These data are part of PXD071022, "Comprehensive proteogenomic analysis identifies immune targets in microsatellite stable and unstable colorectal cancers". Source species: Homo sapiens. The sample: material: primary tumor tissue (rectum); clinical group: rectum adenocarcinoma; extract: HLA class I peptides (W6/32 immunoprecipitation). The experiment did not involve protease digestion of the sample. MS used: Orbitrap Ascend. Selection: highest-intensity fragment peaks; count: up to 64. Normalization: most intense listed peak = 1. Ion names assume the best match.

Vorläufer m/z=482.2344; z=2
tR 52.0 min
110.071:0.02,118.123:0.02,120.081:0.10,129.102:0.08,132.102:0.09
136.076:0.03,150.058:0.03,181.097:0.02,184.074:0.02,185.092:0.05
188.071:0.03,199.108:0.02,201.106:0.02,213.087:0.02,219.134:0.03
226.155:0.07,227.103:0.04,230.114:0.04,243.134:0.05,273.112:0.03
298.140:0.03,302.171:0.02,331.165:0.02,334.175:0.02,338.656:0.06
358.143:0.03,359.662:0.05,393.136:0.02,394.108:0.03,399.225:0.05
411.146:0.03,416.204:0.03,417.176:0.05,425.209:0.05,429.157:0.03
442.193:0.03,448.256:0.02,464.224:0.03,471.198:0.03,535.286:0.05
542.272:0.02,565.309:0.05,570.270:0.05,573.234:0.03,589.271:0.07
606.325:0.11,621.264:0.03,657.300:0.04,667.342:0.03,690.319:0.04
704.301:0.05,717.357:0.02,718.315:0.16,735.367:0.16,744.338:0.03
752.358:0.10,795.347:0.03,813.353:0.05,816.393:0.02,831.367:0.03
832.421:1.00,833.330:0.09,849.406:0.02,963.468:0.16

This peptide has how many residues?
A total of 9 residues.

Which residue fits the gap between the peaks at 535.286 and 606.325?
The distance between the peaks is 71.039, which fits the residue mass of alanine (A), 71.037.

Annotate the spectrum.
448.256 is y4+, 535.286 is y5+ +S, 606.325 is y6+ +A, 735.367 is y7+ +E, 832.421 is y8+ +P, 358.143 is b3+ +MPE, 573.234 is b6+ +ASG, 717.357 is y7-H2O+, 201.106 is a2+, 298.140 is int PEA, 442.193 is int PEASG, 120.081 is F immonium

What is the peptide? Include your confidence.
1. MPEASGPKF | confident, 99%

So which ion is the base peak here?
m/z 832.421 is y8+: the last 8 residues (PEASGPKF), charge 1+.

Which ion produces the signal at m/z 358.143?
m/z 358.143 is b3+: the first 3 residues (MPE), charge 1+.

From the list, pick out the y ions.
y4, y5, y6, y7 and y8.

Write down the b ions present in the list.
b3 and b6.